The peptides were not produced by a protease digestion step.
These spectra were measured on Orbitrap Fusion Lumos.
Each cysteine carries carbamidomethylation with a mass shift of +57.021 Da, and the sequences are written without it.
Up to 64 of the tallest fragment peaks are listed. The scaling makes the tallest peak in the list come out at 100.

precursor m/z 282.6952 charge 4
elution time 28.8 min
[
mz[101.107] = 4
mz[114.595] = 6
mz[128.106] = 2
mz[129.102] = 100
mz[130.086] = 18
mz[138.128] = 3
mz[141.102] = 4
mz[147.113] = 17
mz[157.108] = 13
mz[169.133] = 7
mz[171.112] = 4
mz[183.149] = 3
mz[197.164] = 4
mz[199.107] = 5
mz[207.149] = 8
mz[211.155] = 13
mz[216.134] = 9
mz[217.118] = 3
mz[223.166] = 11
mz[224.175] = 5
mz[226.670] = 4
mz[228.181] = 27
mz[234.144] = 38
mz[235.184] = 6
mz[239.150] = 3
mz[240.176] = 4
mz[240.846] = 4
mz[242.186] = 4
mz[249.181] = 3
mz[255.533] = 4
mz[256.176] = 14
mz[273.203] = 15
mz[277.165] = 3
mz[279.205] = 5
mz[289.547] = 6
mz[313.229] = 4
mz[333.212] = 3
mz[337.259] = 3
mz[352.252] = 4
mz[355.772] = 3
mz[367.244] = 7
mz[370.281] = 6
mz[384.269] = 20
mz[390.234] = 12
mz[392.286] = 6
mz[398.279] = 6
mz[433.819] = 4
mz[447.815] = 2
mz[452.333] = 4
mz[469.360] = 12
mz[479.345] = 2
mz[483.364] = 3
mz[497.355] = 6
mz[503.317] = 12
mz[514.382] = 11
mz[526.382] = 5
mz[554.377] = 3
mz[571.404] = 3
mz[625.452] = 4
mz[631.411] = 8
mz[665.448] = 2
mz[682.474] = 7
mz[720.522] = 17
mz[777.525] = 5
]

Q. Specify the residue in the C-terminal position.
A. It is lysine (K).

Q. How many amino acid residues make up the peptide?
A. The peptide has 10 residues.

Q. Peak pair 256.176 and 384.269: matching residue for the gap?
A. Difference 128.093, in line with lysine (K) (residue mass 128.095).

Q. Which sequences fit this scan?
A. RVKIKLGVSK
How sure: 0.99
Close rivals: none close

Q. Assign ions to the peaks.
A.
y1 +K 147.11
y2 +S 234.14
y3 +V 333.21
y4 +G 390.23
y5 +L 503.32
y6 +K 631.41
b2 +RV 256.18
b3 +K 384.27
b4 +I 497.36
b4^2+ 249.18
b5 +K 625.45
b5^2+ 313.23
b7^2+ +LG 398.28
b8^2+ +V 447.82
y1-H2O 129.10
y1-NH3 130.09
y2-H2O 216.13
y2-NH3 217.12
b2-NH3 239.15
b3-NH3 367.24
b4-H2O 479.35
b4-H2O^2+ 240.18
b6-H2O 720.52
a2 228.18
a4 469.36
int(LG) 171.11
int(KI) 242.19
int(KIK) 370.28
int(KIKL) 483.36
K immonium 101.11

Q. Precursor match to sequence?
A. A theoretical m/z of 282.6960 puts the error at -2.9 ppm.

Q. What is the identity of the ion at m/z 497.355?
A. Peak at m/z 497.355, assigned b4: the first 4 residues (RVKI), charge 1+.

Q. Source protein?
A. Actin-histidine N-methyltransferase (SETD3, Q86TU7), residues 336 to 345.

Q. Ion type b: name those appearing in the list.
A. b2, b3, b4, b5, b7 and b8.